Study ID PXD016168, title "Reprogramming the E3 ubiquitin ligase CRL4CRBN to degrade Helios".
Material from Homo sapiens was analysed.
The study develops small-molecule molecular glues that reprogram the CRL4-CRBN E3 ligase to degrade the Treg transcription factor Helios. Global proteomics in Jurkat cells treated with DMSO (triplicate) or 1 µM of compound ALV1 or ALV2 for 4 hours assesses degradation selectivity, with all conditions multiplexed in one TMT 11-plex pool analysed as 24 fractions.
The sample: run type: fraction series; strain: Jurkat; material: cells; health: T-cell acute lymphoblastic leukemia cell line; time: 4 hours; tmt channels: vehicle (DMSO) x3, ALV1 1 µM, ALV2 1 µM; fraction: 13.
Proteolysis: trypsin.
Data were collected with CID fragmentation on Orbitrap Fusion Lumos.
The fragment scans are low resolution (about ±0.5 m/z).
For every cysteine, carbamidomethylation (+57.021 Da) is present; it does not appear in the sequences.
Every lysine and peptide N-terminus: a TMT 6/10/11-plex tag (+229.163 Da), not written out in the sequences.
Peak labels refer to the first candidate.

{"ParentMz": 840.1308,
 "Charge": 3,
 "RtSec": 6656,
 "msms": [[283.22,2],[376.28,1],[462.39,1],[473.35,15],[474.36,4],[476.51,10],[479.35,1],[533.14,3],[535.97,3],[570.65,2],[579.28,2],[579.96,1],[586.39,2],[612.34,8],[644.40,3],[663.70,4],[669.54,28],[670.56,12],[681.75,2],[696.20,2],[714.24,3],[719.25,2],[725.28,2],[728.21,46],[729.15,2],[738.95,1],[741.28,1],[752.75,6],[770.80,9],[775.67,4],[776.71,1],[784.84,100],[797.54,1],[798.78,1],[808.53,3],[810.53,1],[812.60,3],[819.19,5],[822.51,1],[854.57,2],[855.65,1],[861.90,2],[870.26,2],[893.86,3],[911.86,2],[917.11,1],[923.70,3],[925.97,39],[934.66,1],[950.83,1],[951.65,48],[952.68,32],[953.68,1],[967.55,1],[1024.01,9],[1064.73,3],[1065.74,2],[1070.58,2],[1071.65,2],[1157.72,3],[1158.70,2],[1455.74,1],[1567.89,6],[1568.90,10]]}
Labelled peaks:
y2 +PK: 473.35
y4 +PV: 669.54
y7 +PGQ: 951.65
y7 2+: 476.51
y8 +I: 1064.73
y8 2+: 533.14
b5: 810.53
b7 2+ +LM[Oxidation]: 535.97
b8 +S: 1157.72
b8 2+: 579.28
b10 2+ +PA: 663.70
b11 2+ +E: 728.21
b12 +I: 1567.89
b12 2+: 784.84
b17 2+: 1024.01
b12-H2O 2+: 775.67
y2 M+1: 474.36
y4 M+1: 670.56
y7 M+1: 952.68
y8 M+1: 1065.74
b8 M+1: 1158.70
Leading candidate: NLESHLM[Oxidation]SPAEIPGQPVPK (confident)
PTMs: oxidation on M7
Precursor mass error: +1.5 ppm
Share of listed intensity explained: 71%
Backbone bonds with an ion: 8 of 18
Protein: Eukaryotic translation initiation factor 4E transporter (EIF4ENIF1, Q9NRA8)
Taxon: Homo sapiens
Observed mass: 2517.371 Da